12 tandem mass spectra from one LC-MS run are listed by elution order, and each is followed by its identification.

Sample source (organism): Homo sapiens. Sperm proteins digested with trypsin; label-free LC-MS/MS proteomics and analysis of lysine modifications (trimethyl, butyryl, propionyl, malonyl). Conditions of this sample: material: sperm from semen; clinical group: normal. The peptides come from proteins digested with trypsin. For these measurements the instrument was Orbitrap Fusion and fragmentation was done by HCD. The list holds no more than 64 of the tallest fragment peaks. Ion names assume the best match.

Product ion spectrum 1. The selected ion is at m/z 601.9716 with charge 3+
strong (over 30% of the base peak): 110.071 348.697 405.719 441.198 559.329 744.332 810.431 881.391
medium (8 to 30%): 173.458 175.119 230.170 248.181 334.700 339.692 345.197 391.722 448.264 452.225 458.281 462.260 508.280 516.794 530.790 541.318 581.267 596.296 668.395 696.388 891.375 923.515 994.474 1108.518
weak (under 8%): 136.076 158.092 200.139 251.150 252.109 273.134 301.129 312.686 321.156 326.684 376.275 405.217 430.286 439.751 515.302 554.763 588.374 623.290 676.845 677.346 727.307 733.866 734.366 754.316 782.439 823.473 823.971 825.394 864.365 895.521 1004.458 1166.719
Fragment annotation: b5^2+ = 405.719; y6 = 881.391; y5 = 744.332; imm(H) = 110.071; b3 = 559.329; b4^2+ = 348.697; y6^2+ = 441.198; b5 = 810.431; y4 = 581.267; y7 = 994.474; b4 = 696.388; b6 = 923.515; y8 = 1108.518; y1 = 175.119; b1 = 345.197; y3 = 452.225; b2 = 458.281; precursor-NH3^3+ = 596.296; b6^2+ = 462.260; b7^2+ = 530.790; b4-H2O^2+ = 339.692; b3-H2O = 541.318; intact tag = 230.170; a4 = 668.395; imm(Y) = 136.076; y6-NH3 = 864.365; a6 = 895.521; HY internal = 301.129; y8^2+ = 554.763; a5 = 782.439; b10^2+ M+1 = 734.366; HY-CO internal = 273.134; y5-NH3 = 727.307; HN internal = 252.109; b9^2+ M+1 = 677.346; a2 = 430.286; b10^2+ = 733.866; y1-NH3 = 158.092; IH internal = 251.150; y9^2+ = 623.290; y2-NH3 = 321.156; b9^2+ = 676.845
Peptide: (tmt)-DITHNIHYENYR
Confidence in the match: 99%
Calculated monoisotopic mass: 1802.8903 Da
Backbone bonds with an ion: 11 of 11
Protein: Septin-12 (SEPTIN12, Q8IYM1)

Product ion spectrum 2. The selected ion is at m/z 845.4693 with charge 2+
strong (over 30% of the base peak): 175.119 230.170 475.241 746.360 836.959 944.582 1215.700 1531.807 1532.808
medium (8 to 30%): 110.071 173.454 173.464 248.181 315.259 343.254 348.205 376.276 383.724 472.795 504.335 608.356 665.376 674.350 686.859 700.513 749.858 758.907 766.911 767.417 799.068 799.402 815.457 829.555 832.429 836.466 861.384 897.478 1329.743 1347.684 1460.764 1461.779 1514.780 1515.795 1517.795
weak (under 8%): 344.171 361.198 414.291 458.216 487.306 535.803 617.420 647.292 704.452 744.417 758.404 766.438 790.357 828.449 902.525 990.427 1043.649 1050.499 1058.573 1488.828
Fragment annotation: y3 = 475.241; y6 = 746.360; b4 = 944.582; precursor-NH3^2+ = 836.959; b7 = 1215.700; intact tag = 230.170; y1 = 175.119; precursor-H2O^2+ = 836.466; y9 = 1347.684; y7 = 861.384; b8 = 1329.743; b3 = 829.555; b7^2+ = 608.356; b1 = 343.254; b8^2+ = 665.376; b2 = 700.513; y9^2+ = 674.350; a1 = 315.259; y8 = 990.427; y3-NH3 = 458.216; K(tmt)E internal = 487.306; b5 = 1043.649; y2 = 361.198; y2-NH3 = 344.171; y5 = 647.292
Peptide: (tmt)-IK(tmt)EDVGDNWR
Confidence in the match: 99%
Calculated monoisotopic mass: 1688.9252 Da
Backbone bonds with an ion: 8 of 9
Protein: Protein Hook homolog 1 (HOOK1, Q9UJC3)

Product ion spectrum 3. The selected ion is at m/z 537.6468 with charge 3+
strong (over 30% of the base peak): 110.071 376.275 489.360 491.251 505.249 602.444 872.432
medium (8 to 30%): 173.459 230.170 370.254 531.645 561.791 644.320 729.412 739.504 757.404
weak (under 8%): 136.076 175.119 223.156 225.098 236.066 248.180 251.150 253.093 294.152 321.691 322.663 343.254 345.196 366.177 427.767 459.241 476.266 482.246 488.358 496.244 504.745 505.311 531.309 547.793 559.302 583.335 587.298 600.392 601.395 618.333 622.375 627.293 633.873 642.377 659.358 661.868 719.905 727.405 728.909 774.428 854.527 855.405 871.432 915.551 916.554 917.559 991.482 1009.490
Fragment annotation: b6 = 872.432; y2 = 489.360; imm(H) = 110.071; b7^2+ = 505.249; y3 = 602.444; y1 = 376.275; b4 = 644.320; y4^2+ = 370.254; b5 = 757.404; precursor-H2O^3+ = 531.645; intact tag = 230.170; a5 = 729.412; b8^2+ = 561.791; y4 = 739.504; b7 = 1009.490; HL internal = 251.150; y5 = 854.527; b1 = 345.196; b3 = 587.298; b2 = 459.241; DH internal = 253.093; HL-CO internal = 223.156; b7-H2O^2+ = 496.244; DH-CO internal = 225.098; b4-NH3 = 627.293; LDH internal = 366.177; b9^2+ = 618.333; b6-NH3 = 855.405; y5^2+ = 427.767; y9^2+ = 633.873; a3 = 559.302; b7-H2O = 991.482
Peptide: (tmt)-DNQGLDHLIK(tmt)
Confidence in the match: 99%
Calculated monoisotopic mass: 1609.9194 Da
Backbone bonds with an ion: 9 of 9
Protein: Armadillo repeat-containing protein 3 (ARMC3, Q5W041)

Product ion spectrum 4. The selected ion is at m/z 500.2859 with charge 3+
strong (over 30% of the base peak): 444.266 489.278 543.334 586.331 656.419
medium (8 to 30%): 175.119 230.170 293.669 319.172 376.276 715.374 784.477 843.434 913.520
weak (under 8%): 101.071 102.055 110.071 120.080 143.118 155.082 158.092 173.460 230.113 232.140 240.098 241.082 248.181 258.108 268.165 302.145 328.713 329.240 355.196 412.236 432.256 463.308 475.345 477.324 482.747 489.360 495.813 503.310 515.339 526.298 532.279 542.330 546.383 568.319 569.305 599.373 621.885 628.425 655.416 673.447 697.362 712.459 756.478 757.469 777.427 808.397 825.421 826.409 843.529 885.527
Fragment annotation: y6 = 586.331; b3 = 543.334; b4 = 656.419; b2 = 444.266; y5 = 489.278; y6^2+ = 293.669; b5 = 784.477; y7 = 715.374; b6 = 913.520; y8 = 843.434; intact tag = 230.170; y1 = 175.119; y3 = 319.172; a3 = 515.339; QE internal = 258.108; y8-NH3 = 826.409; imm(E) = 102.055; PG internal = 155.082; y4 = 432.256; y6-NH3 = 569.305; y7-H2O = 697.362; a4 = 628.425; QE-H2O internal = 240.098; imm(Q) = 101.071; a5 = 756.478; QE-CO internal = 230.113; a6 = 885.527; b1 = 329.240; y3-NH3 = 302.145; y8-H2O = 825.421; y1-NH3 = 158.092; PGL internal = 268.165; y2 = 232.140; y6-H2O = 568.319; PGLS internal = 355.196
Peptide: (tmt)-VDVIQEPGLSGR
Confidence in the match: 99%
Calculated monoisotopic mass: 1497.8354 Da
Backbone bonds with an ion: 11 of 11
Protein: Thioredoxin-related transmembrane protein 4 (TMX4, Q9H1E5)

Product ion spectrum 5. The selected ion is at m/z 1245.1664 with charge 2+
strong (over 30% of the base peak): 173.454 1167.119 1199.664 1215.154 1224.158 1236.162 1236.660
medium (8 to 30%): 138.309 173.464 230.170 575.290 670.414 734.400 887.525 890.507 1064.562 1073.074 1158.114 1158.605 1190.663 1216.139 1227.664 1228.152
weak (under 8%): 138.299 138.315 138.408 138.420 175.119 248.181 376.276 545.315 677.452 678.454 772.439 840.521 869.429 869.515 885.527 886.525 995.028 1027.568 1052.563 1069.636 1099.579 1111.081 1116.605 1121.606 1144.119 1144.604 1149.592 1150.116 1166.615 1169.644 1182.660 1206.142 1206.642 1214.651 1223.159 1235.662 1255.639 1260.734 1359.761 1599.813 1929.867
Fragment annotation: precursor-NH3^2+ = 1236.660; precursor-H2O^2+ = 1236.162; y18^2+ = 1073.074; y18-NH3^2+ = 1064.562; y6 = 734.400; intact tag = 230.170; b18^2+ = 1158.114; y7 = 890.507; y1 = 175.119; b5 = 772.439; y9-NH3 = 1099.579; b18-NH3^2+ = 1149.592; b12 = 1599.813; y9 = 1116.605; b3 = 545.315; b6 = 885.527
Peptide: (tmt)-DSIVQLC(cam)TARPERPMAFLR
Confidence in the match: 90%
Calculated monoisotopic mass: 2488.3246 Da
Backbone bonds with an ion: 8 of 18
Protein: cAMP-dependent protein kinase type I-alpha regulatory subunit (PRKAR1A, P10644)

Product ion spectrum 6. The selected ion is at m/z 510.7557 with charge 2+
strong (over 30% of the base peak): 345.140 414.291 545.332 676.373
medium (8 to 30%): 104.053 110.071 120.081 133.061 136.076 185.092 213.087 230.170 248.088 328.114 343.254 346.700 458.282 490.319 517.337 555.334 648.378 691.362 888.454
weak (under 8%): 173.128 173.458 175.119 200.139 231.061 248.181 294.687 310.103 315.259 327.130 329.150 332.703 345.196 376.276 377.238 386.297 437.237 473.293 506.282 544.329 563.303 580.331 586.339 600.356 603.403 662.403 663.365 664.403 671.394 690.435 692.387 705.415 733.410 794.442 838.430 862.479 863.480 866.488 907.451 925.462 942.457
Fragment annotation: b3 = 545.332; b4 = 676.373; b2 = 414.291; y3 = 345.140; PD internal = 213.087; y1 = 133.061; a4 = 648.378; intact tag = 230.170; b6 = 888.454; b1 = 343.254; a3 = 517.337; y2 = 248.088; y3-NH3 = 328.114; PD-CO internal = 185.092; imm(M) = 104.053; y3-H2O = 327.130; a1 = 315.259; a2 = 386.297; y2-NH3 = 231.061
Peptide: (tmt)-LAMMPDN
Confidence in the match: 99%
Calculated monoisotopic mass: 1019.4983 Da
Backbone bonds with an ion: 6 of 6
Protein: Synaptogyrin-4 (SYNGR4, O95473)

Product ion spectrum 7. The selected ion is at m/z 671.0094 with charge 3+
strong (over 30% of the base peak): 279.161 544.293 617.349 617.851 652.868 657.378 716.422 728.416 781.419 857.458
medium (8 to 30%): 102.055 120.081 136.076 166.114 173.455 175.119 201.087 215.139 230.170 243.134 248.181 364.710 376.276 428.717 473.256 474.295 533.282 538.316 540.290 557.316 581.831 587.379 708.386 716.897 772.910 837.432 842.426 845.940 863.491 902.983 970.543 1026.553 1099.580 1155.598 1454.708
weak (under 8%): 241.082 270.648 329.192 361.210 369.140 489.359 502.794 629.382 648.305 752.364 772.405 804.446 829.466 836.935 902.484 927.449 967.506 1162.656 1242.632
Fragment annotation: y4^2+ = 279.161; b4 = 716.422; b5 = 863.491; intact tag = 230.170; y1 = 175.119; y2^2+ = 166.114; imm(Y) = 136.076; imm(E) = 102.055; imm(F) = 120.081; y4 = 557.316; b3 = 587.379; b10 = 1454.708; y7^2+ = 428.717; b6 = 1026.553; y4-NH3 = 540.290; b7 = 1155.598; b2 = 474.295; b1 = 361.210; b8 = 1242.632; y4-NH3^2+ = 270.648; y10^2+ = 648.305; y6-NH3 = 752.364
Peptide: (tmt)-MLIEFYESPDPERR
Confidence in the match: 99%
Calculated monoisotopic mass: 2010.0084 Da
Backbone bonds with an ion: 11 of 13
Protein: 1-acyl-sn-glycerol-3-phosphate acyltransferase epsilon (AGPAT5, Q9NUQ2)

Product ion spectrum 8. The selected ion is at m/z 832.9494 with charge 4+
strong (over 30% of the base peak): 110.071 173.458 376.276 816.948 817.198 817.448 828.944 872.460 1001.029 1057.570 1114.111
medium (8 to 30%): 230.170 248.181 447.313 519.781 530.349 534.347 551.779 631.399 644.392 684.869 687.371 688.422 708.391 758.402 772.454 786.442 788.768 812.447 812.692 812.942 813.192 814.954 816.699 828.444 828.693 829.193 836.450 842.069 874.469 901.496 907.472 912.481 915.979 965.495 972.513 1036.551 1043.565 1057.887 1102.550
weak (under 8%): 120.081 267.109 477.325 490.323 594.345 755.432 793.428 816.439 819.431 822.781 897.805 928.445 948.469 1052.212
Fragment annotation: precursor-CH4SO^4+ M+2 = 817.448; precursor-CH4SO^4+ M+1 = 817.198; b13^2+ = 1001.029; b14^2+ = 1057.570; precursor-CH4SO^4+ = 816.948; b15^2+ = 1114.111; imm(H) = 110.071; b10^2+ = 872.460; precursor-NH3^4+ M+1 = 828.944; y1 = 376.276; y6-CH4SO = 901.496; b7^2+ = 684.869; intact tag = 230.170; y7^2+ = 551.779; precursor-NH3^4+ M+2 = 829.193; y5-CH4SO = 772.454; y2 = 447.313; y6 = 965.495; y4-CH4SO = 644.392; y5 = 836.450; b18^3+ = 874.469; precursor-NH3^4+ = 828.693; y4 = 708.391; b11^2+ = 915.979; y7-CH4SO^2+ = 519.781; b8^2+ = 758.402; b12^2+ = 972.513; y3-CH4SO = 530.349; b9^2+ = 814.954; b16^3+ = 788.768; b19^3+ = 912.481; precursor-H2O^4+ = 828.444; y7 = 1102.550; y12^2+ = 793.428; y6-NH3 = 948.469; y3 = 594.345; HE internal = 267.109; imm(F) = 120.081; y5-NH3 = 819.431
Peptide: (tmt)-FYQNNK(tmt)DFIDSLGLLHEQNM(ox)AK(tmt)
Confidence in the match: 99%
Calculated monoisotopic mass: 3327.7530 Da
Backbone bonds with an ion: 15 of 21
Protein: Eukaryotic translation initiation factor 3 subunit M (EIF3M, Q7L2H7)

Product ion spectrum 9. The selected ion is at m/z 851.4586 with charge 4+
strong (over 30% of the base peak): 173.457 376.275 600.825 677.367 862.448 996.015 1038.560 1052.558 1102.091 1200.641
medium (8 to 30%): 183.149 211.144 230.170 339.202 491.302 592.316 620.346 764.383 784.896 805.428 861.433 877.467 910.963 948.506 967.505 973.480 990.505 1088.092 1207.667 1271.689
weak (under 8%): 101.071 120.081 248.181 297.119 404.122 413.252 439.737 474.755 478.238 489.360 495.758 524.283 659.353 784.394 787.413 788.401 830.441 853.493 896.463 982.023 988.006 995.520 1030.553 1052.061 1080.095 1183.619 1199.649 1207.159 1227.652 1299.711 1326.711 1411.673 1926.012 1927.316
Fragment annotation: b19^2+ = 1102.091; b17^2+ = 996.015; b18^2+ = 1052.558; y6 = 862.448; y9 = 1200.641; y4 = 677.367; y1 = 376.275; y9^2+ = 600.825; y2 = 491.302; intact tag = 230.170; y7 = 990.505; b5 = 764.383; b16^2+ = 967.505; PL-CO internal = 183.149; PLQ internal = 339.202; PL internal = 211.144; b21^2+ M+1 = 1207.667; y3 = 620.346; b7 = 948.506; b6 = 877.467; b15^2+ = 910.963; y7-NH3 = 973.480; y9-NH3^2+ = 592.316; y5 = 805.428; b14^2+ = 861.433; b12^2+ M+1 = 784.896; b21^2+ = 1207.159; b12^2+ = 784.394; imm(Q) = 101.071; y5-NH3 = 788.401; b11 = 1411.673; y9-NH3 = 1183.619; y5-H2O = 787.413; PLQGQ internal = 524.283; imm(F) = 120.081; y4-H2O = 659.353; y10 = 1299.711; y7^2+ = 495.758
Peptide: (tmt)-SSC(cam)SLIAFNSDRPGVLGIVPLQGQGEDK(tmt)
Confidence in the match: 99%
Calculated monoisotopic mass: 3401.8019 Da
Backbone bonds with an ion: 18 of 27
Protein: Coronin-7 (CORO7, P57737)

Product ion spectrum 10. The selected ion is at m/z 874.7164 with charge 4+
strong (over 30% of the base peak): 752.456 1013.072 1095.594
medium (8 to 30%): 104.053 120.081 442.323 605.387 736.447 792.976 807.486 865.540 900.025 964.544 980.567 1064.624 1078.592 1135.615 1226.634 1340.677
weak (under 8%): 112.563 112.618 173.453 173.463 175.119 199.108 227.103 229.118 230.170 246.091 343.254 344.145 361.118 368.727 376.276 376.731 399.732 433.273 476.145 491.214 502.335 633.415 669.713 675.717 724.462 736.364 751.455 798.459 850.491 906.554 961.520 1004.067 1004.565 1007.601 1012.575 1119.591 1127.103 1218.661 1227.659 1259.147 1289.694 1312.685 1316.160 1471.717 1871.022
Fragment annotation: y16^2+ = 1013.072; b4 = 752.456; b7 = 1095.594; b3 = 605.387; y6 = 736.447; y12^2+ = 792.976; b5 = 865.540; imm(M) = 104.053; b9 = 1340.677; b2 = 442.323; b6 = 980.567; y7 = 807.486; y17^2+ = 1078.592; imm(F) = 120.081; y18^2+ = 1135.615; y10 = 1064.624; y15^2+ = 964.544; b8 = 1226.634; y14^2+ = 900.025; y13^2+ = 850.491; intact tag = 230.170; y16-NH3^2+ = 1004.565; IDD internal = 344.145; y1 = 175.119; MN internal = 246.091; y8 = 906.554; y16-H2O^2+ = 1004.067; b1 = 343.254; PE internal = 227.103; y16^3+ = 675.717; PEVDK(tmt) internal = 798.459; y6^2+ = 368.727; a4 = 724.462; y9 = 1007.601; y4 = 502.335; ID internal = 229.118; b10 = 1471.717; y18-NH3^2+ = 1127.103; FIDD internal = 491.214; PEVDK(tmt)Y internal = 961.520; DMN internal = 361.118; a9 = 1312.685; DDMN internal = 476.145; y21^2+ = 1316.160; PE-CO internal = 199.108
Peptide: (tmt)-LVYFIDDMNMPEVDK(tmt)YGTVAPHTLIR
Confidence in the match: 99%
Calculated monoisotopic mass: 3494.8348 Da
Backbone bonds with an ion: 21 of 25
Protein: Dynein axonemal heavy chain 17 (DNAH17, Q9UFH2)

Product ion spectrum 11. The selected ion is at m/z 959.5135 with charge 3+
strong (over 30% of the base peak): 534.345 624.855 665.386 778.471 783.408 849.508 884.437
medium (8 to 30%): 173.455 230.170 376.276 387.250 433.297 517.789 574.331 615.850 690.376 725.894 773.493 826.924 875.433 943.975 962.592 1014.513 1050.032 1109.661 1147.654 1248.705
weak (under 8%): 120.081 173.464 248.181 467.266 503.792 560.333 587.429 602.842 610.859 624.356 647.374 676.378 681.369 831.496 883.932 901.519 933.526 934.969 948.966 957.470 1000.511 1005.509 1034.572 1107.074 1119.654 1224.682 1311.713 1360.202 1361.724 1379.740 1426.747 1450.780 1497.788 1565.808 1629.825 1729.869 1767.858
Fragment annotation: b12^2+ = 884.437; y4 = 665.386; y6 = 849.508; y3 = 534.345; y5 = 778.471; b10^2+ = 783.408; b7^2+ = 624.855; y2 = 433.297; b6^2+ = 574.331; b14^2+ = 1014.513; y7 = 962.592; b15^2+ = 1050.032; b9^2+ = 725.894; b5^2+ = 517.789; b8^2+ = 690.376; b7-H2O^2+ = 615.850; b3^2+ = 387.250; intact tag = 230.170; b12-H2O^2+ = 875.433; y1 = 376.276; b3 = 773.493; b6 = 1147.654; y8 = 1109.661; b7 = 1248.705; b11^2+ = 826.924; y11 = 1426.747; b5 = 1034.572; y10 = 1311.713; b8-H2O^2+ = 681.369; y12 = 1497.788; y9 = 1224.682; b8-H2O = 1361.724; b8 = 1379.740; imm(F) = 120.081; b10 = 1565.808; b13-H2O^2+ = 948.966; b9 = 1450.780; b12 = 1767.858; b14-H2O^2+ = 1005.509; b1 = 587.429; y14 = 1729.869; b4^2+ = 467.266; y6-H2O = 831.496; a6 = 1119.654; b4 = 933.526; y4-H2O = 647.374
Peptide: (tmt)-K(tmt)ADC(cam)TITMADSDFLALMTGK(tmt)
Confidence in the match: 99%
Calculated monoisotopic mass: 2875.5102 Da
Backbone bonds with an ion: 18 of 19
Protein: Sterol carrier protein 2 (SCP2, P22307)

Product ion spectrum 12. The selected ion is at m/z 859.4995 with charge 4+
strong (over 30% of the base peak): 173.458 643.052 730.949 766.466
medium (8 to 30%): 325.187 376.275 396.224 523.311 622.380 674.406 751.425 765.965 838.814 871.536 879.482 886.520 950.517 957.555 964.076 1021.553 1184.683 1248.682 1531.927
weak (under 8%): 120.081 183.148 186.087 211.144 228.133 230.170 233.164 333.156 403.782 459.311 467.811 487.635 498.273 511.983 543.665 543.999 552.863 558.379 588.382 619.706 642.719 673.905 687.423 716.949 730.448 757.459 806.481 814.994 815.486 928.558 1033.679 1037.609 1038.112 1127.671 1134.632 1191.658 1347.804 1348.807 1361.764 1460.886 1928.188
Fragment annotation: b11^2+ = 766.466; b10^2+ = 730.949; b9^2+ = 674.406; PIN internal = 325.187; y6 = 950.517; b11 = 1531.927; b15^2+ = 964.076; y7 = 1021.553; y5 = 879.482; y10 = 1248.682; APIN internal = 396.224; y4 = 751.425; y3 = 622.380; y2 = 523.311; y6-CH4SO = 886.520; y10-CH4SO = 1184.683; y7-CH4SO = 957.555; b13^2+ = 871.536; y1 = 376.275; y4-CH4SO = 687.423; imm(F) = 120.081; y5-CH4SO = 815.486; b14^2+ = 928.558; y3-CH4SO = 558.379; y2-CH4SO = 459.311; y9 = 1191.658; b11-H2O^2+ = 757.459; b16^2+ M+1 = 1038.112; y11 = 1361.764; PI-CO internal = 183.148; b9 M+1 = 1348.807; b10 = 1460.886; b9 = 1347.804; b5 = 1033.679; IN internal = 228.133; b6^2+ = 552.863; b16^2+ = 1037.609; intact tag = 230.170; PI internal = 211.144; NAF internal = 333.156; b7^2+ = 588.382; b4^2+ = 467.811; y8 = 1134.632; NA internal = 186.087; b12-NH3^2+ = 806.481; b12^2+ = 814.994
Peptide: (tmt)-K(tmt)LAYVAAGDLAPINAFIGGLAAQEVM(ox)K(tmt)
Confidence in the match: 99%
Calculated monoisotopic mass: 3433.9616 Da
Backbone bonds with an ion: 22 of 26
Protein: Ubiquitin-like modifier-activating enzyme 1 (UBA1, P22314)